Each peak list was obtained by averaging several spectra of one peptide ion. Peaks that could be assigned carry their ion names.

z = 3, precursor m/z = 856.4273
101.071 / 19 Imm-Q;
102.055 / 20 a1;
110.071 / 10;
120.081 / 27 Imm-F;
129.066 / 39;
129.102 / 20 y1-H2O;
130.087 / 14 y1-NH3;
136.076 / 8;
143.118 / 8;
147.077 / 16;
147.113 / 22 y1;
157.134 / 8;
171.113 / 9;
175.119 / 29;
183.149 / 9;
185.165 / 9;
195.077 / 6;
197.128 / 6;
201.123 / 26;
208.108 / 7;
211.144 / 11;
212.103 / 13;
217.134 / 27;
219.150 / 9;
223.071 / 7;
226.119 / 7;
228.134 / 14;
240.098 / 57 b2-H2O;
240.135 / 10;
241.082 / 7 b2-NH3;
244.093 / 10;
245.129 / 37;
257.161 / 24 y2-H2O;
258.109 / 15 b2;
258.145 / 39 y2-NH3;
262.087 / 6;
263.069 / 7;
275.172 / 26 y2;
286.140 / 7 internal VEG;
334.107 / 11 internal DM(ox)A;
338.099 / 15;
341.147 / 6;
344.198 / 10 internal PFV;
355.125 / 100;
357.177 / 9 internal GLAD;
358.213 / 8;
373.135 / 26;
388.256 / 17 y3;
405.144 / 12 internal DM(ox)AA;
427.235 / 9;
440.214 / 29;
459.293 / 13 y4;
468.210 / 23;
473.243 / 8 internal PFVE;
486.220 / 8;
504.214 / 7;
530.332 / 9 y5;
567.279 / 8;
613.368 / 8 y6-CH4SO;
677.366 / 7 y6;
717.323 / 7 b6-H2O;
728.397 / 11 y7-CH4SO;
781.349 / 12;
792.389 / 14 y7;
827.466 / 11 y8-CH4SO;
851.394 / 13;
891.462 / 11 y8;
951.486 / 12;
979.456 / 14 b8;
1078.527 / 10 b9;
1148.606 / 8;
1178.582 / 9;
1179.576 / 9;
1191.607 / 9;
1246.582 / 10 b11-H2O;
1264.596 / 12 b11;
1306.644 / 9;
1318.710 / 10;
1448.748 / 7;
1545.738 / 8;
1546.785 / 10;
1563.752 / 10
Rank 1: EQDLVQPFVEGLADIVDM(ox)AAIQK and a sodium ion in place of a proton (+21.982 Da), position not fixed by the fragments (0.98)
From protein: Phosphoglucomutase (pgm, P36938); Protein's organism: Escherichia coli

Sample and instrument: The biological source of the sample is Escherichia coli. Tandem mass spectra were obtained by HCD.